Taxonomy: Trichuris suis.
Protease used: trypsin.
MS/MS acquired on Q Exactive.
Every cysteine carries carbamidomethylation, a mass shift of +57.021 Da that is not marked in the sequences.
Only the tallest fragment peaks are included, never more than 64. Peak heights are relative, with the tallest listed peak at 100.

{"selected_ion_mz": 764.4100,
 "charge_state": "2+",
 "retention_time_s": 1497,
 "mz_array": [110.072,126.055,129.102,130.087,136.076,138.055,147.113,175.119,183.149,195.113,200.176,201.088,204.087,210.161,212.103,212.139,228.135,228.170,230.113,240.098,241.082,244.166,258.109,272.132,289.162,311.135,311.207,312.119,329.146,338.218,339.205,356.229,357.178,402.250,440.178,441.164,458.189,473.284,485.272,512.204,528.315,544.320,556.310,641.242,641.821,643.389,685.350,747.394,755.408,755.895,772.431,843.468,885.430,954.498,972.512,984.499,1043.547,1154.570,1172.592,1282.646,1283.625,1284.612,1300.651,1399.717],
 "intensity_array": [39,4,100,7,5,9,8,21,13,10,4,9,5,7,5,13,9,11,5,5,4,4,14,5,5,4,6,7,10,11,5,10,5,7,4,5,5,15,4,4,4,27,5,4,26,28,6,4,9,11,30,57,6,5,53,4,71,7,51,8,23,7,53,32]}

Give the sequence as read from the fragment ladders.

Precursor: m/z 764.4100; charge: 2+; neutral mass: 1526.805 Da.

Reading the y ions from the C-terminus, with water plus a proton (19.018) as the start:
y1 175.119: +156.101 = R
y2 289.162: +114.043 = N
y3 402.250: +113.088 = L/I
y4 473.284: +71.034 = A
y5 544.320: +71.036 = A
y6 643.389: +99.069 = V
y7 772.431: +129.042 = E
y8 843.468: +71.037 = A
y9 972.512: +129.044 = E
y10 1043.547: +71.035 = A
y11 1172.592: +129.045 = E
y12 1300.651: +128.059 = Q
y13 1399.717: +99.066 = V
Gap from the last y ion to MH+: 128.10 = K

b series, N-terminal end first, starting from the mass of a proton (1.007):
b2 228.170: +227.163 = perhaps K + V (order unknown)
b3 356.229: +128.059 = Q
b4 485.272: +129.043 = E
b5 556.310: +71.038 = A
b6 685.350: +129.040 = E
b8 885.430: +200.080 = perhaps A + E (order unknown)
b9 984.499: +99.069 = V

Match = KVQEAEAEVAALNR, mass (calc.) = 1526.805 Da. These steps cannot tell L from I.

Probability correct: 0.99
Annotation: y1 175.119, y2 289.162, y3 402.250, y4 473.284, y5 544.320, y6 643.389, y7 772.431, y8 843.468, y9 972.512, y10 1043.547, y11 1172.592, y12 1300.651, y13 1399.717, b2 228.170, b3 356.229, b4 485.272, b5 556.310, b6 685.350, b8 885.430, b9 984.499, y2-NH3 272.132, y9-H2O 954.498, y11-H2O 1154.570, y12-H2O 1282.646, y12-NH3 1283.625, y12-H2O++ 641.821, b2-H2O 210.161, b3-H2O 338.218, b3-NH3 339.205, a2 200.176, a5 528.315, precursor-H2O++ 755.408, precursor-NH3++ 755.895, int. EA 201.088, int. VQ 228.135, int. QE-CO 230.113, int. QE-H2O 240.098, int. QE 258.109, int. QEA-H2O 311.135, int. QEA 329.146, int. VQE 357.178, int. QEAE 458.189